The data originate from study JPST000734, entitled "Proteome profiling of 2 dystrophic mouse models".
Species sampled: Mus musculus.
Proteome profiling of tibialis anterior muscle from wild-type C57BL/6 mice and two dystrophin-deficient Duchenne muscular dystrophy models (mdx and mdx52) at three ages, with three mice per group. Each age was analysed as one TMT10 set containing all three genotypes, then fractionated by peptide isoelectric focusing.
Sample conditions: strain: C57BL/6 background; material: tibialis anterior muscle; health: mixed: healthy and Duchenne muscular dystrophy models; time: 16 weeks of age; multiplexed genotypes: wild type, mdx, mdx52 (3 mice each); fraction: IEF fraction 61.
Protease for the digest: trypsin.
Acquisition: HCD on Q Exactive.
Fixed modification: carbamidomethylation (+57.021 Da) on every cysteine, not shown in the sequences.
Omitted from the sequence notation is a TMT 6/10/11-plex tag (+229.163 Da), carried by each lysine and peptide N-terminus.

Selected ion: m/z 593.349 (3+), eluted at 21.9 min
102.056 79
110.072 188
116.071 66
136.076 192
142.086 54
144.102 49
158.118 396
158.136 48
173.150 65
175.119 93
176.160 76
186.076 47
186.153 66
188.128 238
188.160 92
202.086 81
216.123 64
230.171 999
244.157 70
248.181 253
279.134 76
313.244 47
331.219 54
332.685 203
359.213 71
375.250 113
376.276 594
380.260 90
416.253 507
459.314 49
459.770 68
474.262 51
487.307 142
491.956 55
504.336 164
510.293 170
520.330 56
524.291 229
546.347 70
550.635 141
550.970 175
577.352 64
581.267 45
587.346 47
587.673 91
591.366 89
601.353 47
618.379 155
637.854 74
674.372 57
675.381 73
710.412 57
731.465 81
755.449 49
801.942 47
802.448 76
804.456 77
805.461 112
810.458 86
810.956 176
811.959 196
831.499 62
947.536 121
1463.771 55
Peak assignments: {"376.276": "y1 +K", "504.336": "y2 +Q", "618.379": "y3 +N", "731.465": "y4 +L", "947.536": "y6 +SE", "710.412": "y8++ +KD", "359.213": "b1 +E", "831.499": "b3 +KD", "416.253": "b3++", "459.770": "b4++ +S", "524.291": "b5++ +E", "637.854": "b7++ +LN", "487.307": "y2-NH3", "244.157": "y2-NH3++", "601.353": "y3-NH3", "331.219": "a1", "587.346": "precursor-H2O+++", "587.673": "precursor-NH3+++", "102.056": "immonium E", "230.171": "intact tag"}
Peptide candidates:
#1 EKDSELNQK (0.99)
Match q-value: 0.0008
From protein: Structural maintenance of chromosomes protein 1A (Smc1a, Q9CU62)
Protein positions: 286-294
Organism: Mus musculus
Measured neutral mass: 1777.025 Da
Residues whose order the peaks leave open: K2-D3